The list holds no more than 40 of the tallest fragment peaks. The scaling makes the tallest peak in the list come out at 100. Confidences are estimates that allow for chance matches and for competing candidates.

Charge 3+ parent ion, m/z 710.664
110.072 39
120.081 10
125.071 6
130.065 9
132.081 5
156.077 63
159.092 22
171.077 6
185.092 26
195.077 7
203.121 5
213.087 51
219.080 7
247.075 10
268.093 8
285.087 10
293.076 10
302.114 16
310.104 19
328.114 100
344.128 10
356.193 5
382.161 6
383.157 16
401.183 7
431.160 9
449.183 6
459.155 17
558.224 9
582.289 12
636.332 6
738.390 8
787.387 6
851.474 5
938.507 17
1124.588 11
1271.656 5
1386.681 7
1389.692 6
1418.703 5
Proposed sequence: DPDMVWDFWSLRPESLH
Match confidence: secure
Modifications: none
Formula: C98H136N24O28S
Monoisotopic mass: 2128.9677 Da
Bonds covered: 13 of 16
Source protein: Catalase (CAT, P04040)
Residues: 178-194
Protein's organism: Homo sapiens
Precursor neutral mass: 2128.970 Da
Ions assigned:
ion	m/z
b3	328.114
y1	156.077
b2	213.087
imm H	110.072
a2	185.092
imm W	159.092
b3-H2O	310.104
b4	459.155
y8	938.507
int WD	302.114
y5	582.289
y9	1124.588
int PDM	344.128
int DM	247.075
imm F	120.081
b5	558.224
a4	431.160
y6	738.390
b2-H2O	195.077
int VWD	401.183
int DM-CO	219.080
y11	1386.681
y10^2	636.332
int WDF	449.183
y10	1271.656
y3	356.193
y7	851.474

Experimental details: The sample under study is from Homo sapiens. How were the ions fragmented? By HCD.